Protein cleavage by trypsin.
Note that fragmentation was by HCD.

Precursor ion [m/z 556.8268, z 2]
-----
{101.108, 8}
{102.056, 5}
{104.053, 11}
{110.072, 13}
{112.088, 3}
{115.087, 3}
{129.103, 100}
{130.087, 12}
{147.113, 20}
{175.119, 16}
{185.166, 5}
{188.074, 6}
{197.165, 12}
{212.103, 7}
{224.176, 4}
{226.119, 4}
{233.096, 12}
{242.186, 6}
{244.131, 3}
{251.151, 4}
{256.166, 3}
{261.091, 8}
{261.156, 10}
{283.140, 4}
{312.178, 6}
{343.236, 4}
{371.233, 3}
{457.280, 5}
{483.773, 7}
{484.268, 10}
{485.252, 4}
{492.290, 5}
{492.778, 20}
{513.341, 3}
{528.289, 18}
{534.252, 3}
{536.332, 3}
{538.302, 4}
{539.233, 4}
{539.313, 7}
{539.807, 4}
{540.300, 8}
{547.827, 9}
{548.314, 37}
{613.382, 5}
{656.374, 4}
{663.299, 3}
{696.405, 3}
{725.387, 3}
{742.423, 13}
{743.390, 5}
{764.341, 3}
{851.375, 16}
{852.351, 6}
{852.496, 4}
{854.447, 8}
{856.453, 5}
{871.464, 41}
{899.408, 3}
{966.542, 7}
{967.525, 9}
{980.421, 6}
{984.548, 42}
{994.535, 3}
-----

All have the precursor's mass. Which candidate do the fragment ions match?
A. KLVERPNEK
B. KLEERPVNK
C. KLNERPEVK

KLEERPVNK, option B. The b and y ions that match come to 8 for A, 14 for B and 7 for C.

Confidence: very high, 99%
Fragment ions: 147.113 [y1] | 261.156 [y2] | 457.280 [y4] | 613.382 [y5] | 742.423 [y6] | 871.464 [y7] | 984.548 [y8] | 492.778 [y8++] | 242.186 [b2] | 371.233 [b3] | 656.374 [b5] | 852.496 [b7] | 966.542 [b8] | 483.773 [b8++] | 129.103 [y1-H2O] | 130.087 [y1-NH3] | 244.131 [y2-NH3] | 967.525 [y8-NH3] | 484.268 [y8-NH3++] | 224.176 [b2-H2O] | 101.108 [a1] | 343.236 [a3] | 548.314 [p-NH3++] | 102.056 [Imm-E] | 112.088 [Imm-R-NH3]